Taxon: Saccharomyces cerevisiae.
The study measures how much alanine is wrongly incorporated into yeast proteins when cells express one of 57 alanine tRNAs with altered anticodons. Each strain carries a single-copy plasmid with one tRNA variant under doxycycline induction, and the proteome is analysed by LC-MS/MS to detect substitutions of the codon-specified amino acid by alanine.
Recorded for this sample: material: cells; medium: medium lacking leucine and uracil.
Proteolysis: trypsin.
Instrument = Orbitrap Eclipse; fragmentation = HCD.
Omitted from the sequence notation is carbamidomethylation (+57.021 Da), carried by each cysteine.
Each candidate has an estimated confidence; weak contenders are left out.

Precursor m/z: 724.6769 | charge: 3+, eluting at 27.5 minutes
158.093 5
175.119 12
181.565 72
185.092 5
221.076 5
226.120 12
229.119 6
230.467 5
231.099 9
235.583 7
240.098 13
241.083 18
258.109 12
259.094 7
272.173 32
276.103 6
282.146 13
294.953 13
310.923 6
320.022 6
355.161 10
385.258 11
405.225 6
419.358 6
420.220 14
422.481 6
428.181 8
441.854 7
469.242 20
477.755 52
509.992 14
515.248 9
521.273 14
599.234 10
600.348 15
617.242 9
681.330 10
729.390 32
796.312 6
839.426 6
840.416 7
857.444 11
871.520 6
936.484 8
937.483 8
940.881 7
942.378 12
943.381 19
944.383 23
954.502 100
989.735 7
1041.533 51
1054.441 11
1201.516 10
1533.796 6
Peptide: EEEQTSQEK[+42.0106]SPQENTLPR
Match confidence: 99%
Theoretical neutral mass: 2170.9978 Da
Error: +5.1 ppm
Backbone bonds with an ion: 10 of 17
Protein match: General transcriptional corepressor CYC8 (CYC8, P14922)
Residues: 934-951
Protein's organism: Saccharomyces cerevisiae
Order not shown by the fragments: E3-T5, S6-K9, N14-T15
Fragment ions: y1 +R = 175.12 | y2 +P = 272.17 | y3 +L = 385.26 | y5 +NT = 600.35 | y6 +E = 729.39 | y7 +Q = 857.44 | y8 +P = 954.50 | y8++ = 477.76 | y9 +S = 1041.53 | y9++ = 521.27 | b2 +EE = 259.09 | b5 +EQT = 617.24 | y1-NH3 = 158.09 | y7-NH3 = 840.42 | y7-H2O++ = 420.22 | y8-H2O = 936.48 | y8-NH3 = 937.48 | y8-NH3++ = 469.24 | b2-H2O = 241.08 | b5-H2O = 599.23 | a2 = 231.10 | int(SP) = 185.09 | int(PQ) = 226.12 | int(EQ-H2O) = 240.10 | int(EQ) = 258.11 | int(PQE) = 355.16 | int(SQEK[+42.0106]) = 515.25